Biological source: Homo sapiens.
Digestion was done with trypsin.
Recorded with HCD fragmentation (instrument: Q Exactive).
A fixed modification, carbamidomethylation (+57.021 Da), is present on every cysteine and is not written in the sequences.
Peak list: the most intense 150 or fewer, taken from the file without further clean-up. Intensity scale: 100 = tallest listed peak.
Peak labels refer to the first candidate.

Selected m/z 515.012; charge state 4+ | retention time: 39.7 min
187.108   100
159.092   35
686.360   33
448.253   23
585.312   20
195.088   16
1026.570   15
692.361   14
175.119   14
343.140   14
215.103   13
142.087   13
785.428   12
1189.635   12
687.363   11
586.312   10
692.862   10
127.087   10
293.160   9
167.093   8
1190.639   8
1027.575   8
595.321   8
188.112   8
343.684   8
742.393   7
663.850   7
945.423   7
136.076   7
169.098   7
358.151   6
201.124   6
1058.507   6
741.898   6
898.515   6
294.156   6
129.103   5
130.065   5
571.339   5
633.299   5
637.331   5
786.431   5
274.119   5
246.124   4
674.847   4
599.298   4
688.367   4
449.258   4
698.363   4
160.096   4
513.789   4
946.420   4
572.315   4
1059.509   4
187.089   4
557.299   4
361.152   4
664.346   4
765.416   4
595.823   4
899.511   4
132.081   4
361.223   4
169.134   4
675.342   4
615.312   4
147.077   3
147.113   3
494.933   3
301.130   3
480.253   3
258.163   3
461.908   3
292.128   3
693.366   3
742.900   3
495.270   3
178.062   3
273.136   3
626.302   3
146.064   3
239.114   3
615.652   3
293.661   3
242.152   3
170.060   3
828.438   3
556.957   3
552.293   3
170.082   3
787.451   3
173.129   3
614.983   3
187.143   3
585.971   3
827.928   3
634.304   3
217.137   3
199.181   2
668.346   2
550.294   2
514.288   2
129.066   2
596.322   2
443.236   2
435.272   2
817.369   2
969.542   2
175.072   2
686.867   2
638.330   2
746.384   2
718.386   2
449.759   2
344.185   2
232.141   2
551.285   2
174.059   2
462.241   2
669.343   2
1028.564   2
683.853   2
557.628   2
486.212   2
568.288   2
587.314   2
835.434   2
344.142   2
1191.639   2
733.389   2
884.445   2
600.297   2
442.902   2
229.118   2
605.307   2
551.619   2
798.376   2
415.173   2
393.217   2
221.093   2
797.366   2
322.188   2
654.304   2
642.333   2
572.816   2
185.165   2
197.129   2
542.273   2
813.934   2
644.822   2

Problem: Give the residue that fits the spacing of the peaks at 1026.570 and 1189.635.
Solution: Subtraction gives 163.065, which matches the residue mass of tyrosine (Y) (163.063).

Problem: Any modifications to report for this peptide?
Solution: No.

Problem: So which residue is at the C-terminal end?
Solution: That is arginine (R).

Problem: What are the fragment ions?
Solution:
ion	m/z
y1+ +R	175.119
y3+ +SV	361.223
y4+ +S	448.253
y5+ +H	585.312
y5++	293.160
y6+ +T	686.360
y6++	343.684
y7+ +V	785.428
y7++	393.217
y8+ +L	898.515
y9+ +A	969.542
y10+ +G	1026.570
y11+ +Y	1189.635
y11++	595.321
y12++ +H	663.850
y12+++	442.902
y13++ +G	692.361
y13+++	461.908
y14++ +V	741.898
y14+++	494.933
y15+++ +W	556.957
y16+++ +S	585.971
y17+++ +S	614.983
b2+ +DV	215.103
y5-NH3+	568.288
y6-H2O+	668.346
y13-NH3++	683.853
y14-NH3++	733.389
a2+	187.108
int GA	129.066
int SS-CO	147.077
int GH-CO	167.093
int VT-CO	173.129
int SS	175.072
int GH	195.088
int VT	201.124
int YG	221.093
int TH	239.114
int GAL	242.152
int SW-CO	246.124
int HY-CO	273.136
int SW	274.119
int YGA	292.128
int VGH	294.156
int HY	301.130
int SSW-H2O	343.140
int GHY	358.151
int SSW	361.152
int GHYG	415.173
imm. Y	136.076
imm. W	159.092
imm. W isotope	160.096
a2+ isotope	188.112
y5++ isotope	293.661
int SSW-H2O isotope	344.142
y6++ isotope	344.185
y12+++ isotope	443.236
y4+ isotope	449.258
y13+++ isotope	462.241
y14+++ isotope	495.270
y5+ isotope	586.312
y5+ 2nd isotope	587.314
y11++ isotope	595.823
y11++ 2nd isotope	596.322
y17+++ isotope	615.312
y17+++ 2nd isotope	615.652
y12++ isotope	664.346
y6+ isotope	687.363
y6+ 2nd isotope	688.367
y13++ isotope	692.862
y13++ 2nd isotope	693.366
y7+ isotope	786.431
y8+ isotope	899.511
y10+ isotope	1027.575
y11+ isotope	1190.639
y11+ 2nd isotope	1191.639

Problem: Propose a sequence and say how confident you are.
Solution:
1. DVSSWVGHYGALVTHSSVR (prob. 99%)